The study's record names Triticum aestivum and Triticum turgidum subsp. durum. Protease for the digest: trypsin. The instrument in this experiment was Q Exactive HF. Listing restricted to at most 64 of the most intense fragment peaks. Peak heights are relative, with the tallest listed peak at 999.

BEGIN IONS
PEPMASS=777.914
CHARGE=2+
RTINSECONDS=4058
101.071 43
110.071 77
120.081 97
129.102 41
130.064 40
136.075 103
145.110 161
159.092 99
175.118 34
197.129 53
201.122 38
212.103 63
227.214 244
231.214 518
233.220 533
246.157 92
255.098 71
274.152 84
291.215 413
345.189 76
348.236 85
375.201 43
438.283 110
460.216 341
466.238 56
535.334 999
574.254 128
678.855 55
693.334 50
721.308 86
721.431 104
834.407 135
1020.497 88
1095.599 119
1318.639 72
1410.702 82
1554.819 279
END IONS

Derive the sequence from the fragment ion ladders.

The precursor sits at m/z 777.914 with charge 2+, so the neutral mass is 1553.813 Da.

y series, C-terminal residue first, counted from water plus a proton (19.018):
y1 291.215: +272.197 = K(+144.10)
y2 438.283: +147.068 = F
y3 535.334: +97.051 = P
y 1095.599: +560.265 = residues left unassigned
Intact peptide (MH+) less the final y ion: 459.22 = a mass that would fit E + W, after taking off the terminal +144.10

The b series goes from the N-terminus, and its starting value is a proton (1.007):
b1 274.152: +273.145 = E with the terminal +144.10
b2 345.189: +71.037 = A
b3 460.216: +115.027 = a gap consistent with D
b4 574.254: +114.038 = N
b6 834.407: +260.153 = a mass that would fit F + L/I
b7 1020.497: +186.090 = W
Spacing between the final b ion and MH+ minus water: 516.31 = residues left unassigned

From these steps alone: [iTRAQ4plex]-EA{115.027}N{260.153}WPFK[iTRAQ4plex].

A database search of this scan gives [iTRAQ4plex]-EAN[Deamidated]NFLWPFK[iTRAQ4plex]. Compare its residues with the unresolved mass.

- N[Deamidated]: calculated 115.027, observed 115.027
- FL: calculated 260.152, observed 260.153
The whole peptide comes to 1553.812 Da, against 1553.813 measured.

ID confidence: 99%
Peak labels:
y3 535.334
y1 291.215
b3 460.216
precursor 1554.819
whole tag 145.110
b6 834.407
b4 574.254
y7 1095.599
y2 438.283
imm W 159.092
imm F 120.081
a1 246.157
b7 1020.497
b1 274.152
b2 345.189
NFL internal 375.201